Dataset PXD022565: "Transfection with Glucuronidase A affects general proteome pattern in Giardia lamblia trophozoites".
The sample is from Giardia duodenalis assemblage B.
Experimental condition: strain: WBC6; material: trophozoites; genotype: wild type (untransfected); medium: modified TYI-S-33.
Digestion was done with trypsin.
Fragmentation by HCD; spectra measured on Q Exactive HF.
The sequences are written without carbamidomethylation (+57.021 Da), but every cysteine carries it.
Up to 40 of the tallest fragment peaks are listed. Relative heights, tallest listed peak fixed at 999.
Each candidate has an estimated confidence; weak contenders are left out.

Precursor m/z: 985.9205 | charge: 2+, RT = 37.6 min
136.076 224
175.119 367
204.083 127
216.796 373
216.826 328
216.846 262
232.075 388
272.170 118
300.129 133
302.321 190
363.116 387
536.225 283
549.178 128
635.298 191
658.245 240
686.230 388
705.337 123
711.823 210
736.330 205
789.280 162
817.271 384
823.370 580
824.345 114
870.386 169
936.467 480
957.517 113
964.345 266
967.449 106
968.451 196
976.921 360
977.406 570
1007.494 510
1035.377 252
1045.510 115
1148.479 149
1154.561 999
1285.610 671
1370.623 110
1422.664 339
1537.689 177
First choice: CAMADHMFALSTVNCSR [99%]
Chemical formula: C79H127N25O26S4; Intensity explained: 78%; Bonds covered: 13 of 16; From protein: ATP-dependent carboxylate-amine ligase/ ATP-grasp domain protein (QR46_2920, A0A132NSM3); Taxon: Giardia duodenalis; Observed mass: 1969.826 Da; Residues whose order the peaks leave open: C1-A2, N14-S16
Identified fragments:
* 175.119 = y1+
* 204.083 = a2+
* 232.075 = b2+
* 363.116 = b3+
* 536.225 = y4+
* 549.178 = b5+
* 635.298 = y5+
* 658.245 = a6+
* 686.230 = b6+
* 711.823 = y12++
* 736.330 = y6+
* 789.280 = a7+
* 817.271 = b7+
* 823.370 = y7+
* 870.386 = y15++
* 936.467 = y8+
* 964.345 = b8+
* 976.921 = precursor-H2O++
* 977.406 = precursor-NH3++
* 1007.494 = y9+
* 1035.377 = b9+
* 1148.479 = b10+
* 1154.561 = y10+
* 1285.610 = y11+
* 1422.664 = y12+
* 1537.689 = y13+